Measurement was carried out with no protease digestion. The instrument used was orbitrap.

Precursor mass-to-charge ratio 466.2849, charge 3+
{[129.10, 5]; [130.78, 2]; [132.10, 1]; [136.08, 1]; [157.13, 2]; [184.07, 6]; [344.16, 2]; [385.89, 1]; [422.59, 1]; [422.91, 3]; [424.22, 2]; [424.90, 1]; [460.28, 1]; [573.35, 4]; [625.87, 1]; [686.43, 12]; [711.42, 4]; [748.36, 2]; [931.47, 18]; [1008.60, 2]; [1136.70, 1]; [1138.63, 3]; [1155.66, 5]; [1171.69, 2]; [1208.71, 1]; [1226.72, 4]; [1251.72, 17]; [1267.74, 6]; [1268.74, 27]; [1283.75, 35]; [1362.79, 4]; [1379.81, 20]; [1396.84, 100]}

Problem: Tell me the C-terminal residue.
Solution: Residue: leucine or isoleucine (L/I).

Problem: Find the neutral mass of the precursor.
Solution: With 1.00728 as the proton mass, (m/z − 1.00728) × 3 = 1395.833 Da.

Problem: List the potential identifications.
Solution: KPISRELRREL
ID confidence: almost certain, 99%
Close rivals: none in contention

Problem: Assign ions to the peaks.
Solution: y1 (132.10); precursor-H2O 3+ (460.28); y4 (573.35); y10-H2O 2+ (625.87); y5 (686.43); b6 (711.42); b9 (1136.70); y9 (1171.69); y10-NH3 (1251.72); y10 (1268.74); precursor (1396.84)

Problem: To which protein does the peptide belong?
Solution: Splicing factor U2AF 35 kDa subunit (U2AF1, Q01081), residues 175 to 185.

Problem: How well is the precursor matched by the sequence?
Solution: The error is +1.3 ppm, given a calculated m/z of 466.2843.